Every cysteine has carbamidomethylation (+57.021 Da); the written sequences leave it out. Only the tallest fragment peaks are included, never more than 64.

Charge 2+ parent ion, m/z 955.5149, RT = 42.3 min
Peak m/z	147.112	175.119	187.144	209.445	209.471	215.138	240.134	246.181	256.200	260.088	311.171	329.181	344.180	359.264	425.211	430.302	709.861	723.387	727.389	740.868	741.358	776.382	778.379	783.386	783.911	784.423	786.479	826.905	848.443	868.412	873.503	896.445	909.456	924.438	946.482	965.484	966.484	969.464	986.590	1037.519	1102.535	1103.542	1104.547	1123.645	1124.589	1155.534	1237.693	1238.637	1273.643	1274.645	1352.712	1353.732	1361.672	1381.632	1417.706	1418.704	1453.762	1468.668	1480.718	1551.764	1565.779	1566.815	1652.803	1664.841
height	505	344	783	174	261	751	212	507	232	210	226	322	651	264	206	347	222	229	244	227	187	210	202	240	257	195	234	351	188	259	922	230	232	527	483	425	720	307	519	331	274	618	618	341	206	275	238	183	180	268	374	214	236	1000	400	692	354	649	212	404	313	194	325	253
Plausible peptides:
#1 TLELTDNHISGGLEALVK (0.99)
Modified residues: none | Elemental formula: C83H140N22O29 | Theoretical neutral mass: 1909.0157 Da | Precursor mass error: -0.2 ppm | Intensity explained: 42% | Cleavages seen: 13 of 17 | Source protein: Putative lanp (TGGT1_271810, S7V3U0) | Protein positions: 95-112 | Species: Toxoplasma gondii | Order not shown by the fragments: T1-L2, G11-E14
Peak assignments: y1 = 147.112; a2 = 187.144; b2 = 215.138; y2 = 246.181; b3 = 344.180; y3 = 359.264; y4 = 430.302; y14++ = 727.389; b14++ = 740.868; b15++ = 776.382; y8 = 786.479; y16++ = 848.443; y9 = 873.503; a8 = 896.445; b8 = 924.438; y10 = 986.590; b9 = 1037.519; y11 = 1123.645; y12 = 1237.693; y13 = 1352.712; y14 = 1453.762; b14 = 1480.718; b15 = 1551.764; b16 = 1664.841

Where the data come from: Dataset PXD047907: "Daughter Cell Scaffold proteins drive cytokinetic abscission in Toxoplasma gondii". Sample organism: Toxoplasma gondii GT1. Tachyzoite lysates immunoprecipitated with anti-HA (Protein A beads); inputs urea/trypsin digested, IPs digested with iST kit (Trypsin/LysC); nanoLC C18 90 min gradient on Q Exactive HF, DDA top20 HCD. Conditions of this sample: material: tachyzoites. Protease used: trypsin.